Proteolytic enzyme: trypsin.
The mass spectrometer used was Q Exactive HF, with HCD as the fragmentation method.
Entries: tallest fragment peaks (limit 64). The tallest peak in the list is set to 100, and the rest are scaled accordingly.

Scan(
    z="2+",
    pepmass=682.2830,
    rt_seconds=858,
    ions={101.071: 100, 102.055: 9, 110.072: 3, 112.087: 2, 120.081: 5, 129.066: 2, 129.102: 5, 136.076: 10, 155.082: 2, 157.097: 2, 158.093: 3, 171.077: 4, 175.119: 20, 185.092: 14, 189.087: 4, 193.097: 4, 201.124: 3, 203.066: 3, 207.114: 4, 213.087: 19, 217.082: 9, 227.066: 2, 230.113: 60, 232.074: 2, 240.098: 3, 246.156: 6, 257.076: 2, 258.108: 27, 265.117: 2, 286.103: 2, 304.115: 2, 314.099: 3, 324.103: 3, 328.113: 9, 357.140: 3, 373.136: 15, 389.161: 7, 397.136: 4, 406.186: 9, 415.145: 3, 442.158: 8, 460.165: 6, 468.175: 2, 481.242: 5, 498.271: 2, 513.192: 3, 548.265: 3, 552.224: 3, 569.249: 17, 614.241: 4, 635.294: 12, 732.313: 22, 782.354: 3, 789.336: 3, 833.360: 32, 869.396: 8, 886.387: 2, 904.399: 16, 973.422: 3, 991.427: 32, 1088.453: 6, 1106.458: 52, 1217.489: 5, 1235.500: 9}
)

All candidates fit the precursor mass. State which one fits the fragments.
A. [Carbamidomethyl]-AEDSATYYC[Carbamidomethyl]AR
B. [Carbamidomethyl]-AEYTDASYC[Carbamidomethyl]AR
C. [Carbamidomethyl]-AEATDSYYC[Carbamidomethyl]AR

A.

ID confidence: fairly high, 85%
Peak assignments:
ion	m/z
a1	101.07
Imm-E	102.06
Imm-R-NH3	112.09
b1	129.07
Imm-Y	136.08
y1-NH3	158.09
y1	175.12
DS internal	203.07
a2	230.11
C[Carbamidomethyl]A internal	232.07
b2-H2O	240.10
y2	246.16
b2	258.11
TY internal	265.12
YC[Carbamidomethyl] internal	324.10
b3	373.14
y3-NH3	389.16
y3	406.19
b4-H2O	442.16
b4	460.17
b5-H2O	513.19
y4-NH3	552.22
y4	569.25
b6-H2O	614.24
y5	732.31
y6	833.36
y7-H2O	886.39
y7	904.40
y8-H2O	973.42
y8	991.43
y9-H2O	1088.45
y9	1106.46
y10-H2O	1217.49
y10	1235.50